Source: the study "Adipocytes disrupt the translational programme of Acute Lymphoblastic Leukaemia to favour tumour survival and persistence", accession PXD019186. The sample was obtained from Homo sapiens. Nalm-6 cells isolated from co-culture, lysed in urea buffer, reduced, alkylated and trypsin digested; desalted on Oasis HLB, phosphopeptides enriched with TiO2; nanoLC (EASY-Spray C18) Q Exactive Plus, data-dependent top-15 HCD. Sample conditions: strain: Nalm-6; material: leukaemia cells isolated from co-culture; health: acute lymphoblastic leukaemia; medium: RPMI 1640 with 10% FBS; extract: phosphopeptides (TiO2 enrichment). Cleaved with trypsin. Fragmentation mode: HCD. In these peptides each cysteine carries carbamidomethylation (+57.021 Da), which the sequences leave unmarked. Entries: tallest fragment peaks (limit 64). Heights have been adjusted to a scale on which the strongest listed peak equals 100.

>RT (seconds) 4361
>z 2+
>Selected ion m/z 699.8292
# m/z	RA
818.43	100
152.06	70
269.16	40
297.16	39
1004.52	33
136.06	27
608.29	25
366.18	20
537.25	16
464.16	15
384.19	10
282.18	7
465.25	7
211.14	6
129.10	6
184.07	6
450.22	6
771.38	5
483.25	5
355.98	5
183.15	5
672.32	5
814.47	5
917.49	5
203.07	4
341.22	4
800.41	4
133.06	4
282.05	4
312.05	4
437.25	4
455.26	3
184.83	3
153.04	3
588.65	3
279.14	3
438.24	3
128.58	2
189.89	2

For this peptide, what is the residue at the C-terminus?
Lysine, written K.

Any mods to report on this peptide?
Yes, modified as follows: phosphorylation on S2.

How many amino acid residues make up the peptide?
Its length is 13 residues.

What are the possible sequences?
NS(ph)ISVPIASTSDK, probability 99%

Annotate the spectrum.
450.22 (y4); 537.25 (y5); 608.29 (y6); 818.43 (y8); 917.49 (y9); 1004.52 (y10); 282.05 (b2); 129.10 (y1-H2O); 800.41 (y8-H2O); 184.07 (b2-H3PO4); 297.16 (b3-H3PO4); 384.19 (b4-H3PO4); 464.16 (b4-H2O); 483.25 (b5-H3PO4); 183.15 (PI-CO internal); 203.07 (SD internal); 211.14 (PI internal); 282.18 (PIA internal)

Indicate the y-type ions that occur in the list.
y4, y5, y6, y8, y9 and y10.

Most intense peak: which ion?
It is y8 at m/z 818.43: the last 8 residues (PIASTSDK), charge 1+.

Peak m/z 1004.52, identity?
m/z 1004.52 is identified as y10, representing the last 10 residues (SVPIASTSDK), charge 1+.

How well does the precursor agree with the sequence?
Calc. m/z 699.8292, error -0.1 ppm.